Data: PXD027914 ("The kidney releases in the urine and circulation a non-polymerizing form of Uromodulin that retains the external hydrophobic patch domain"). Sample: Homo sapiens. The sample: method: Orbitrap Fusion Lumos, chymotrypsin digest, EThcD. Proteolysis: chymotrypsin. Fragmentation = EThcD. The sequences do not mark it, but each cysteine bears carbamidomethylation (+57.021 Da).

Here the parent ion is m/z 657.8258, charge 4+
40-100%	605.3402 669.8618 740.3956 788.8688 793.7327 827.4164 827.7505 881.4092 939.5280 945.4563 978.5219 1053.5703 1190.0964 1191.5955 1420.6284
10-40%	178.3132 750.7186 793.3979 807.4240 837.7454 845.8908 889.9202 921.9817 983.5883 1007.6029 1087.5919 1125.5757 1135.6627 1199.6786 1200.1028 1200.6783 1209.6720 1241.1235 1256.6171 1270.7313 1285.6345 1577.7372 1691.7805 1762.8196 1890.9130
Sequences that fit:
* TEAPLNPKANREKM[+15.9949]TQIM[+15.9949]FETF [0.99]
Mods: oxidation on M14 and oxidation on M18 | Elemental formula: C114H182N30O37S2 | Precursor mass error: +0.7 ppm | Precursor neutral mass: 2627.274 Da | Residues the ladder does not order: A3-P7, K13-M14, T15-Q16, M18-F19
What each peak is: 605.3402: c11 2+, 669.8618: c12 2+, 740.3956: c7, 750.7186: c19 3+, 788.8688: z12 2+, 793.7327: c20 3+, 807.4240: c14 2+, 827.4164: c21 3+, 827.7505: c21 3+ isotope, 837.7454: z21 3+, 845.8908: z13 2+, 881.4092: z14 2+, 921.9817: c16 2+, 939.5280: c9, 945.4563: z15 2+, 978.5219: c17 2+, 1053.5703: c10, 1125.5757: c19 2+, 1190.0964: c20 2+, 1191.5955: z20 2+, 1209.6720: c11, 1420.6284: z11, 1577.7372: z12+H, 1691.7805: z13+H, 1762.8196: z14+H, 1890.9130: z15+H